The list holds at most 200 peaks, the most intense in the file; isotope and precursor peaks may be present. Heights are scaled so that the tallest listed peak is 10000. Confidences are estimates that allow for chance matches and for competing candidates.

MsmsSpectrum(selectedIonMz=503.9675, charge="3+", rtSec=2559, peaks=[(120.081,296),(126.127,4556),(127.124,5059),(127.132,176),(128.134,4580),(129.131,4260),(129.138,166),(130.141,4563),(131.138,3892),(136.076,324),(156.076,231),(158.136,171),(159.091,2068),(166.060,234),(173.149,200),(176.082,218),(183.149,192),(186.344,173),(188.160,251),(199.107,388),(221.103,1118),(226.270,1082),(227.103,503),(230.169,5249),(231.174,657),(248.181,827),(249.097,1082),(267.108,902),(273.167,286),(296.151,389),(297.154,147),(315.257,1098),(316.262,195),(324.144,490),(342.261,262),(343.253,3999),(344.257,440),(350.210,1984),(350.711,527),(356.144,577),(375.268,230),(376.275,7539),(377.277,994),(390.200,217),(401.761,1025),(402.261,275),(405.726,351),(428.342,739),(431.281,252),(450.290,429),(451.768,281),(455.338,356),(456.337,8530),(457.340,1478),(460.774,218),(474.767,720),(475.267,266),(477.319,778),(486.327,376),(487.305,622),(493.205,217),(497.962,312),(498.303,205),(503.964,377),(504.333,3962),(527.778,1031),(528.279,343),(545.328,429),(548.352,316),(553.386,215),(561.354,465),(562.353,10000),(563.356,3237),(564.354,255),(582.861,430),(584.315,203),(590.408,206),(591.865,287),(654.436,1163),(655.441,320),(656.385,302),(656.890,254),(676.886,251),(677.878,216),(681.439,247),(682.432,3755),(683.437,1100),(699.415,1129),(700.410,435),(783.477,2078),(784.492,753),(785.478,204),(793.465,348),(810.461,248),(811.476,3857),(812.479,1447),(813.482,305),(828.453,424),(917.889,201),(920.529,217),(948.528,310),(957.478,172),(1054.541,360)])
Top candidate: (tmt)-LLPEEHWK(tmt) [confident, 99%]
Formula: C66[13C]8H114N14[15N]2O17
Precursor mass error: +3.3 ppm
Share of listed intensity explained: 84%
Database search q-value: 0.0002
Protein: DIS3-like exonuclease 2 (DIS3L2, Q8IYB7)
Position in protein: 115-122
Protein's organism: Homo sapiens
Precursor neutral mass: 1508.881 Da
Labelled peaks:
- 126.127: reporter ion
- 127.124: reporter ion
- 127.132: reporter ion
- 128.134: reporter ion
- 129.131: reporter ion
- 129.138: reporter ion
- 130.141: reporter ion
- 131.138: reporter ion
- 159.091: Imm-W
- 199.107: int. PE-28
- 227.103: int. PE
- 230.169: cleaved tag
- 231.174: cleaved tag isotope
- 249.097: int. EH-18
- 267.108: int. EH
- 273.167: y2-17^2
- 296.151: int. HW-28
- 297.154: int. HW-28 isotope
- 315.257: a1
- 316.262: a1 isotope
- 324.144: int. HW
- 343.253: b1
- 344.257: b1 isotope
- 350.210: y3^2
- 350.711: y3^2 isotope
- 356.144: int. PEE
- 376.275: y1
- 377.277: y1 isotope
- 405.726: y4-18^2
- 428.342: a2
- 456.337: b2
- 457.340: b2 isotope
- 474.767: b6^2
- 475.267: b6^2 isotope
- 493.205: int. PEEH
- 497.962: p-18^3
- 503.964: p^3
- 527.778: y6^2
- 528.279: y6^2 isotope
- 545.328: y2-17
- 553.386: b3
- 562.353: y2
- 563.356: y2 isotope
- 564.354: y2 2nd isotope
- 584.315: y7^2
- 654.436: a4
- 655.441: a4 isotope
- 682.432: b4
- 683.437: b4 isotope
- 699.415: y3
- 783.477: a5
- 793.465: b5-18
- 811.476: b5
- 812.479: b5 isotope
- 813.482: b5 2nd isotope
- 828.453: y4
- 948.528: b6
- 1054.541: y6

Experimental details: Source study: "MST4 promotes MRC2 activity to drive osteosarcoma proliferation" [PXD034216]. Taxon: Homo sapiens. The proteins had been digested by trypsin. Instrument: Orbitrap Fusion; fragmentation: HCD.